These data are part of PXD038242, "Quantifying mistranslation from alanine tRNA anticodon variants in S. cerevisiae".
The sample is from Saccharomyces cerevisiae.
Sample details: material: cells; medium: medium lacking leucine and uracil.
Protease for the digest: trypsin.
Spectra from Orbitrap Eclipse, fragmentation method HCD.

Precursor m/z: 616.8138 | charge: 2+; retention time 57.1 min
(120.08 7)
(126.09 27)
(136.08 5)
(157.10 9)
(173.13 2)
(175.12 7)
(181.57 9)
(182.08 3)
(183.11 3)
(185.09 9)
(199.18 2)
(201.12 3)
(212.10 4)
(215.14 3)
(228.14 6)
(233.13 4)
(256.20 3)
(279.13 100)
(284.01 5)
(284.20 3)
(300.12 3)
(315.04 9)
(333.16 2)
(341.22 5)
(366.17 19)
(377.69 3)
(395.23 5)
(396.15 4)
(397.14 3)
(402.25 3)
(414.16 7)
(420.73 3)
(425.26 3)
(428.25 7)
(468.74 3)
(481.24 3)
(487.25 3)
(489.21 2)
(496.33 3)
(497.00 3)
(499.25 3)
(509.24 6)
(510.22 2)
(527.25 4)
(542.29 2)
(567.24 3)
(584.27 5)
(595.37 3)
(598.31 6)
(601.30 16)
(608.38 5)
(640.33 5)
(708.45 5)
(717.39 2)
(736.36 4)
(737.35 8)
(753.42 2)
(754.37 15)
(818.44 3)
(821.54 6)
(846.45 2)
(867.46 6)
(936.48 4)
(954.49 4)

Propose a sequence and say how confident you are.
NPDSLGK[Acetyl]ISPY
Chance of being right: 99%

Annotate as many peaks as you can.
279.13: y2, 126.09: Imm-K(ac)-17, 366.17: y3, 754.37: b7, 185.09: int SP, 157.10: int SP-28, 737.35: b7-17, 428.25: int SLGK[Acetyl], 414.16: b4, 509.24: b5-18, 228.14: int GK[Acetyl], 867.46: b8, 341.22: int LGK[Acetyl], 584.27: b6, 640.33: int PDSLGK[Acetyl], 136.08: Imm-Y, 212.10: b2, 954.49: b9, 396.15: b4-18, 527.25: b5, 936.48: b9-18, 736.36: b7-18, 201.12: int SL, 256.20: int K[Acetyl]I-28, 182.08: y1, 377.69: b7^2, 567.24: b6-17, 284.20: int K[Acetyl]I, 300.12: int PDS, 183.11: int SL-18, 397.14: b4-17, 468.74: b9-18^2, 510.22: b5-17, 173.13: int SL-28

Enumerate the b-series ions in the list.
b2, b4, b5, b6, b7, b8 and b9.

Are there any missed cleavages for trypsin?
No missed sites.

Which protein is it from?
Tricalbin-2 (TCB2, P48231), residues 664 to 674.

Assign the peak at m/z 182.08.
m/z 182.08: y1, the last residue (Y), charge 1+.